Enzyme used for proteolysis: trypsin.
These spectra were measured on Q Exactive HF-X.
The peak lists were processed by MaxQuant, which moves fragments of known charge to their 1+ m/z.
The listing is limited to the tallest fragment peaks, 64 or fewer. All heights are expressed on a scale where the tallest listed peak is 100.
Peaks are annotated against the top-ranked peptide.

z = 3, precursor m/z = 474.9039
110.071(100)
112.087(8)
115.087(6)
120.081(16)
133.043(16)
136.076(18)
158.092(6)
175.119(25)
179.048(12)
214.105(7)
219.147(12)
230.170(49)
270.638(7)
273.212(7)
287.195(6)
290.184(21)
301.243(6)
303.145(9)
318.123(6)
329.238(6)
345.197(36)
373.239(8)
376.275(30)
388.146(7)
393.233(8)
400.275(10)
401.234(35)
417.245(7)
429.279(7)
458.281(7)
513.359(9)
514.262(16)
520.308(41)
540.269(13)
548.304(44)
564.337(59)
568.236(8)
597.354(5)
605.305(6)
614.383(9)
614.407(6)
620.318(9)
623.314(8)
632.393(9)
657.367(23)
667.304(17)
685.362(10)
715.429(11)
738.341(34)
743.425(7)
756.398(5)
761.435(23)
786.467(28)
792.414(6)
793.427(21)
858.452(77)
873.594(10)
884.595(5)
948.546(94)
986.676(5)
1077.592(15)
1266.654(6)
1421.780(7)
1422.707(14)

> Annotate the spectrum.
110.071 imm(H), 112.087 imm(R-NH3), 120.081 imm(F), 136.076 imm(Y), 230.170 whole tag, 287.195 b1, 373.239 a2, 388.146 y3-NH3, 401.234 b2, 520.308 a3, 548.304 b3, 568.236 y4, 657.367 a4, 667.304 y5, 685.362 b4, 738.341 y6, 756.398 b5

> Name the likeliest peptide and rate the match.
- (+229.16)-GNFHAVYRDD, probability 99%

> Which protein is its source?
Protein S100-A8 (S100A8, P05109), residues 24 to 33.

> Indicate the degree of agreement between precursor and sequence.
From the calculated m/z, 474.9036, an error of +0.6 ppm follows.

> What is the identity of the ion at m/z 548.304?
m/z 548.304 = b3; the first 3 residues (GNF), charge 1+.

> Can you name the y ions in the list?
y4, y5 and y6.